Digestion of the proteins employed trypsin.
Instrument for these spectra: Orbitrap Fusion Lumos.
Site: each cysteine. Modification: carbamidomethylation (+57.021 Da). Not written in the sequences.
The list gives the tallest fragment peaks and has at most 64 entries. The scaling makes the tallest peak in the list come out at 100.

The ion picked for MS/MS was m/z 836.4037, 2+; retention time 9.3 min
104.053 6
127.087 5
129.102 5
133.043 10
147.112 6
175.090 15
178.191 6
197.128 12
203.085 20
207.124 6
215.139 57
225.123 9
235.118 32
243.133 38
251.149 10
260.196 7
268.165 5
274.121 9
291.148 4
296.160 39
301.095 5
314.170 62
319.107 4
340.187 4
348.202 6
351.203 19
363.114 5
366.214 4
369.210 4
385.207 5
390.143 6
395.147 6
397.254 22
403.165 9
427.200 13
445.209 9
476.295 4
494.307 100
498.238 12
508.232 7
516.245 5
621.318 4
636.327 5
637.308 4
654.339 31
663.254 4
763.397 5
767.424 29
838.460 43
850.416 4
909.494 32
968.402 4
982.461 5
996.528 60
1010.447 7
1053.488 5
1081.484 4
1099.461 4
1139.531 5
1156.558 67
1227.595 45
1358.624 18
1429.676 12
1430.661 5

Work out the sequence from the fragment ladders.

In neutral form, the 2+ precursor at m/z 836.4037 has a mass of 1670.793 Da.

y series, C-terminal residue first, counted from water plus a proton (19.018):
y1 147.112: +128.094 = K
y2 260.196: +113.084 = L/I
y3 397.254: +137.058 = H
y4 494.307: +97.053 = P
y5 654.339: +160.032 = C(+57.02)
y6 767.424: +113.085 = L/I
y7 838.460: +71.036 = A
y8 909.494: +71.034 = A
y9 996.528: +87.034 = S
y10 1156.558: +160.030 = C(+57.02)
y11 1227.595: +71.037 = A
y12 1358.624: +131.029 = M
y13 1429.676: +71.052 = A
Last y ion to whole peptide (MH+): 242.12 = perhaps E + L/I, or K + N (order unknown)

b ladder from the N-terminus, baseline proton = 1.007:
b2 243.133: +242.126 = perhaps E + L/I, or K + N (order unknown)
b3 314.170: +71.037 = A
b4 445.209: +131.039 = M
b5 516.245: +71.036 = A

These singly charged ions give only part of the sequence: <gap 242.126>AMACSAALCPHLK. L is written for L/I.

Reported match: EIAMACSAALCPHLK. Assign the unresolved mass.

242.126 = EI (calculated 242.127)
Its calculated mass is 1670.794 Da, and the precursor gives 1670.793.

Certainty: 0.99
Marked peaks:
imm(M) 104.053
y(1)-H2O 129.102
imm(C(cam)) 133.043
y(1) 147.112
internal AM-CO 175.090
internal AM 203.085
internal PH-CO 207.124
a(2) 215.139
b(2)-H2O 225.123
internal PH 235.118
b(2) 243.133
internal HL 251.149
y(2) 260.196
internal LC 274.121
b(3)-H2O 296.160
internal ACS-H2O 301.095
b(3) 314.170
internal ACS 319.107
internal PHL 348.202
internal MAC 363.114
internal ACSA 390.143
internal CPH 395.147
y(3) 397.254
b(4)-H2O 427.200
b(4) 445.209
y(4)-H2O 476.295
y(4) 494.307
b(5)-H2O 498.238
internal LCPH 508.232
b(5) 516.245
y(5)-NH3 637.308
y(5) 654.339
y(6) 767.424
y(7) 838.460
y(8) 909.494
y(9) 996.528
y(10)-NH3 1139.531
y(10) 1156.558
y(11) 1227.595
y(12) 1358.624
y(13) 1429.676